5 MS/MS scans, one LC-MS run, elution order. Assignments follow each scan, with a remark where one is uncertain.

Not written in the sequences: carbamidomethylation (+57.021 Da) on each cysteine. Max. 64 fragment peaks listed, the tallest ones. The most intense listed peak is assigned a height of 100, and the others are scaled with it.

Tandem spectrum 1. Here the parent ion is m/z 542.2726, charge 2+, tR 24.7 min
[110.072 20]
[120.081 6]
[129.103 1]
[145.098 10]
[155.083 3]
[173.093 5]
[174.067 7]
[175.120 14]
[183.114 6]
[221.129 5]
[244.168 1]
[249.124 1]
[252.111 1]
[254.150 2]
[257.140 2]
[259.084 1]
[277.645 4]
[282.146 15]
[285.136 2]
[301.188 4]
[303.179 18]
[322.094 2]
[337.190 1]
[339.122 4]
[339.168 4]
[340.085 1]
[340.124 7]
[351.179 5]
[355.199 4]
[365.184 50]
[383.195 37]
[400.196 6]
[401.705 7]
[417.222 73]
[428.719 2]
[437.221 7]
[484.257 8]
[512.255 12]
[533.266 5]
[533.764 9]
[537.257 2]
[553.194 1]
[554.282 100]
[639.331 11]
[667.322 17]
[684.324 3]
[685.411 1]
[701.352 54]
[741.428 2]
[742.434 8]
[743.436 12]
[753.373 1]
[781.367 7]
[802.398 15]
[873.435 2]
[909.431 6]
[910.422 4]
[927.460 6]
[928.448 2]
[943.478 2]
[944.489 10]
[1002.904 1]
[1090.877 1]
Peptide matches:
1) (-17.03)-QVATFHNQR (99%)
Modifications: cyclisation to pyroglutamate on the N-terminus; Bond coverage: 7 of 8; Source protein: Ribosome production factor 1 (RPF1, Q9H9Y2); Residues whose order the peaks leave open: Q1-V2
Peaks accounted for: 110.072 Imm-H | 120.081 Imm-F | 145.098 AT-CO internal | 155.083 AT-H2O internal | 173.093 AT internal | 175.120 y1 | 183.114 a2 | 221.129 TF-CO internal | 249.124 TF internal | 252.111 HN internal | 254.150 a3 | 257.140 FH-CO internal | 277.645 y4++ | 282.146 b3 | 285.136 FH internal | 303.179 y2 | 351.179 y5++ | 355.199 a4 | 365.184 b4-H2O | 383.195 b4 | 400.196 y3-NH3 | 401.705 y6++ | 417.222 y3 | 437.221 y7++ | 512.255 b5-H2O | 533.266 parent-H2O++ | 533.764 parent-NH3++ | 537.257 y4-NH3 | 554.282 y4 | 639.331 a6 | 667.322 b6 | 684.324 y5-NH3 | 701.352 y5 | 753.373 a7 | 781.367 b7 | 802.398 y6 | 873.435 y7 | 909.431 b8

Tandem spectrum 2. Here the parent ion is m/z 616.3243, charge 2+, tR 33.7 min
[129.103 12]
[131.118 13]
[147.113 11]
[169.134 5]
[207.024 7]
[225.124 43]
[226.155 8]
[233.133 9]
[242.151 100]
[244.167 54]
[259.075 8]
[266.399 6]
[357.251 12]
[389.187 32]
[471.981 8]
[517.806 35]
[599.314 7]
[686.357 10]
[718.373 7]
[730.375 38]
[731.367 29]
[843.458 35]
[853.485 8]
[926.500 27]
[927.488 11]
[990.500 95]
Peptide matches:
1) IQM(+15.99)INGSDLPK (99%)
Modifications: oxidation on M3; Bond coverage: 6 of 10; Source protein: Protein LTV1 homolog (LTV1, Q96GA3); Residues whose order the peaks leave open: I1-Q2, N5-D8
Peaks accounted for: 129.103 y1-H2O | 147.113 y1 | 225.124 b2-NH3 | 226.155 y2-H2O | 242.151 b2 | 244.167 y2 | 357.251 y3 | 389.187 b3 | 730.375 y7 | 843.458 y8 | 926.500 y9-CH4SO | 990.500 y9

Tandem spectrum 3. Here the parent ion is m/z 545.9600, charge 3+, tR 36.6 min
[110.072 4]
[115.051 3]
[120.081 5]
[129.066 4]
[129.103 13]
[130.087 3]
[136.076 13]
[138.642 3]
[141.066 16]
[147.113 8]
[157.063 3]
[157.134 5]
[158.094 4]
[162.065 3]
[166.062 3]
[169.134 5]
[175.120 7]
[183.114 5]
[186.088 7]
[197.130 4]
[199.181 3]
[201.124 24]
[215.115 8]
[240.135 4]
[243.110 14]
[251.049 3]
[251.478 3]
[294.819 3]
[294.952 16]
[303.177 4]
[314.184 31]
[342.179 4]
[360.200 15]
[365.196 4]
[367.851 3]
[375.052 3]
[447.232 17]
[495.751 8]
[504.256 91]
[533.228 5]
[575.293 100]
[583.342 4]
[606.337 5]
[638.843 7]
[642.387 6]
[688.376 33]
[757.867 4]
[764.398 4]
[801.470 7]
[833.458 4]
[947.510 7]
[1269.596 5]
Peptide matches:
1) GGAGVQ(+0.98)VHQLLAGSGGAR (35%)
2) GGAGVQVHQ(+0.98)LLAGSGGAR (30%)
3) GGAGVQVHQLLAGSGGAR at M+1 (30%)
Source protein: E3 ISG15--protein ligase HERC5 (HERC5, Q9UII4)
Peaks accounted for, taking the likeliest candidate: 110.072 Imm-H | 115.051 b2 | 129.066 GA internal | 158.094 a3 | 175.120 y1 | 186.088 b3 | 215.115 y5-H2O++ | 243.110 b4 | 303.177 y3 | 314.184 a5 | 342.179 b5 | 360.200 y4 | 365.196 VHQ internal | 447.232 y5 | 504.256 y6 | 575.293 y7 | 638.843 b14++ | 688.376 y8 | 801.470 y9

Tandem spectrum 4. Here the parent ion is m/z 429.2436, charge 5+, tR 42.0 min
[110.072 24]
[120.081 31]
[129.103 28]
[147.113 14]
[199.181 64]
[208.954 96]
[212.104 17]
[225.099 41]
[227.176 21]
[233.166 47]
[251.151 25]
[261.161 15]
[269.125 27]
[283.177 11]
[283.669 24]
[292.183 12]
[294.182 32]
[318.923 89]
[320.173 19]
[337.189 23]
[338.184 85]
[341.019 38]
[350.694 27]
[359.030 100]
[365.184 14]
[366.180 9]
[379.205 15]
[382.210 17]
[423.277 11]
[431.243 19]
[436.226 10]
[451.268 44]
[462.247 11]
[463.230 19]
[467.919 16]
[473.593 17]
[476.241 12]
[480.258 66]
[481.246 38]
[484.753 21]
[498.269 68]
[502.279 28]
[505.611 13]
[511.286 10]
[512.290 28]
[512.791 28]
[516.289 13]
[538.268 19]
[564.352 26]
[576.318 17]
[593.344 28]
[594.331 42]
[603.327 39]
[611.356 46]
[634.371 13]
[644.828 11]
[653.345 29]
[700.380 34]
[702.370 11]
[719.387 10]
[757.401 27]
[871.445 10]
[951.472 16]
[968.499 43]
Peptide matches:
1) KTPNGLILSHLPNGPTAHFK (99%)
Modifications: none; Bond coverage: 13 of 19; Source protein: Ribosome production factor 1 (RPF1, Q9H9Y2); Residues whose order the peaks leave open: K1-G5, S9-L11
Peaks accounted for: 110.072 Imm-H | 120.081 Imm-F | 129.103 y1-H2O | 147.113 y1 | 199.181 LI-CO internal | 212.104 PN internal | 225.099 SH internal | 227.176 LI internal | 251.151 HL internal | 269.125 PNG internal | 294.182 y2 | 320.173 LSH-H2O internal | 338.184 LSH internal | 350.694 y6++ | 366.180 PNGP internal | 379.205 y7++ | 382.210 PNGL internal | 431.243 y3 | 436.226 y8++ | 451.268 ILSH internal | 462.247 HLPN internal | 473.593 y13+++ | 476.241 y9-NH3++ | 480.258 b5-H2O | 481.246 b5-NH3 | 484.753 y9++ | 498.269 b5 | 502.279 y4 | 511.286 y14+++ | 538.268 PNGPTA internal | 593.344 b6-H2O | 594.331 b6-NH3 | 603.327 y5 | 611.356 b6 | 644.828 y12-NH3++ | 653.345 y12++ | 700.380 y6 | 757.401 y7 | 871.445 y8 | 951.472 y9-NH3 | 968.499 y9

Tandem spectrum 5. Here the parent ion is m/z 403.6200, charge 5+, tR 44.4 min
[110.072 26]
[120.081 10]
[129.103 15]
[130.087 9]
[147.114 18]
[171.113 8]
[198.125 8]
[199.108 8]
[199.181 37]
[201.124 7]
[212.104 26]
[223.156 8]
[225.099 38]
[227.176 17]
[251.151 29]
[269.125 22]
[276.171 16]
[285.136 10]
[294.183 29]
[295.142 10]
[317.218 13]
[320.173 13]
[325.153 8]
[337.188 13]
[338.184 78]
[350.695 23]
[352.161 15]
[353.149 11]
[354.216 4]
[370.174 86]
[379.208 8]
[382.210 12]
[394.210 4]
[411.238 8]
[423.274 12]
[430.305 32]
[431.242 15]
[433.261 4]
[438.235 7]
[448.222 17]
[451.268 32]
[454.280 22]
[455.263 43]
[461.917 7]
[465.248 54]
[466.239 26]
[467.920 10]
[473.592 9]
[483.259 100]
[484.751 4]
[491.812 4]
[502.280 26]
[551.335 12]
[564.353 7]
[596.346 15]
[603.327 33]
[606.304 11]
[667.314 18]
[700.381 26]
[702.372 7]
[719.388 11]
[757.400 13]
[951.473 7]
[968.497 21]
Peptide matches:
1) TPNGLILSHLPNGPTAHFK (90%)
Modifications: none; Bond coverage: 12 of 18; Source protein: Ribosome production factor 1 (RPF1, Q9H9Y2); Residues whose order the peaks leave open: T1-P2, N3-G4, L7-L10, P11-N12
Peaks accounted for: 110.072 Imm-H | 120.081 Imm-F | 129.103 y1-H2O | 130.087 y1-NH3 | 147.114 y1 | 171.113 a2 | 199.108 b2 | 199.181 LI-CO internal | 201.124 LS internal | 212.104 PN internal | 223.156 HL-CO internal | 225.099 SH internal | 227.176 LI internal | 251.151 HL internal | 269.125 PNG internal | 276.171 y2-H2O | 285.136 HF internal | 294.183 y2 | 295.142 b3-H2O | 320.173 LSH-H2O internal | 338.184 LSH internal | 350.695 y6++ | 352.161 b4-H2O | 353.149 b4-NH3 | 370.174 b4 | 379.208 y7++ | 382.210 PNGL internal | 431.242 y3 | 451.268 ILSH internal | 455.263 a5 | 465.248 b5-H2O | 473.592 y13+++ | 483.259 b5 | 484.751 y9++ | 502.280 y4 | 596.346 b6 | 603.327 y5 | 700.381 y6 | 757.400 y7 | 951.473 y9-NH3 | 968.497 y9

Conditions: Species of origin: Homo sapiens. Proteolysis: trypsin. Acquired with HCD fragmentation.